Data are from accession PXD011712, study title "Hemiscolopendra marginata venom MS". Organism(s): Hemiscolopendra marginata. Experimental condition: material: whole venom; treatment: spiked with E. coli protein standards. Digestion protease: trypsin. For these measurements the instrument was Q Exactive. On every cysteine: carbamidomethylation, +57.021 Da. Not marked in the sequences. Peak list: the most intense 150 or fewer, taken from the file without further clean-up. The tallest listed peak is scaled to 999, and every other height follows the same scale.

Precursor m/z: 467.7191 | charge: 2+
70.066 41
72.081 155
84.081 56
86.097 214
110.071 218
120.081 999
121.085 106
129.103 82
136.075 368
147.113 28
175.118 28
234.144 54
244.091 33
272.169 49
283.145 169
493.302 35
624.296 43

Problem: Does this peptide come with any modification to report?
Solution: None to report.

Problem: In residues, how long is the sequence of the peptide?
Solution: It has 7 residues.

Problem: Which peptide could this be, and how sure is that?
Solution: FYENFSK
Certainty: 90%
Alternative assignments: none in contention

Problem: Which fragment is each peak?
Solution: Imm-F at 120.081 | Imm-Y at 136.075 | a2 at 283.145 | Imm-F iso1 at 121.085 | y1-H2O at 129.103 | Imm-K-NH3 at 84.081 | y2 at 234.144 | y5 at 624.296 | internal EN at 244.091 | y1 at 147.113

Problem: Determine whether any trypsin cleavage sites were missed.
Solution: Count: 0.

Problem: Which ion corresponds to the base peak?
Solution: It is Imm-F at m/z 120.081: the immonium ion of phenylalanine.